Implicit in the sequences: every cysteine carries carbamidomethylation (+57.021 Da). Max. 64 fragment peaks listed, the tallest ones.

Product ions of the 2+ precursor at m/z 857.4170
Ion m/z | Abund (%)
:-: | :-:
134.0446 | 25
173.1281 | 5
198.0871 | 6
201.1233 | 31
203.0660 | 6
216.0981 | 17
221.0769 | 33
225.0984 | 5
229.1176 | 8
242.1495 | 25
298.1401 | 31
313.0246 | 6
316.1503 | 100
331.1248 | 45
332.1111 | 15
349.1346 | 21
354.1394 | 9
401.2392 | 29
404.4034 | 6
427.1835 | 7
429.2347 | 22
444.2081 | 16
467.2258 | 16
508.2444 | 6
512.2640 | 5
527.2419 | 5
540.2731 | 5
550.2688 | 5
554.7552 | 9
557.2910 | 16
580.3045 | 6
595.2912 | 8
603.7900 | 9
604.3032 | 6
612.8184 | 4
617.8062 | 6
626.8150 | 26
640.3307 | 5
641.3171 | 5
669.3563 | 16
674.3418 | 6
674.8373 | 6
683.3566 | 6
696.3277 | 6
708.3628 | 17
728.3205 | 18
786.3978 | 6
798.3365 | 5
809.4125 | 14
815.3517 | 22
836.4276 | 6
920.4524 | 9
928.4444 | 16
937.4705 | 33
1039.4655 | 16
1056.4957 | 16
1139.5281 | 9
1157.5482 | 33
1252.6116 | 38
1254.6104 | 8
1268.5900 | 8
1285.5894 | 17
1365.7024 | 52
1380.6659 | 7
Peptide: LSDLQTQLSHEIQSD (secure, 99%)
Modifications: none
Precursor mass error: -1.3 ppm
Bonds covered: 12 of 14
Organism: Homo sapiens
Precursor neutral mass: 1712.819 Da
Order taken from the database: L1-S2, H10-E11
Assignments: 316.1503 = b3, 1365.7024 = b12, 331.1248 = y3-H2O, 1252.6116 = b11, 1157.5482 = y10, 221.0769 = y2, 298.1401 = b3-H2O, 201.1233 = b2, 401.2392 = a4, 626.8150 = b11^2, 134.0446 = y1, 242.1495 = int(LQ), 429.2347 = b4, 815.3517 = y7, 349.1346 = y3, 728.3205 = y6, 216.0981 = int(QS), 1285.5894 = y11, 1056.4957 = y9, 467.2258 = int(LSHE), 557.2910 = b5, 444.2081 = y4-H2O, 928.4444 = y8, 1039.4655 = y9-NH3, 332.1111 = y3-NH3, 1139.5281 = y10-H2O, 354.1394 = int(SHE), 229.1176 = int(DL), 1380.6659 = y12-H2O, 683.3566 = b12^2, 203.0660 = y2-H2O, 674.8373 = b12-NH3^2, 617.8062 = b11-H2O^2, 786.3978 = b7, 198.0871 = int(QS-H2O), 674.3418 = b12-H2O^2, 641.3171 = b6-NH3, 640.3307 = b6-H2O, 540.2731 = b5-NH3, 225.0984 = int(SH), 173.1281 = a2

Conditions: The biological source of the sample is Homo sapiens. Fragmented by HCD.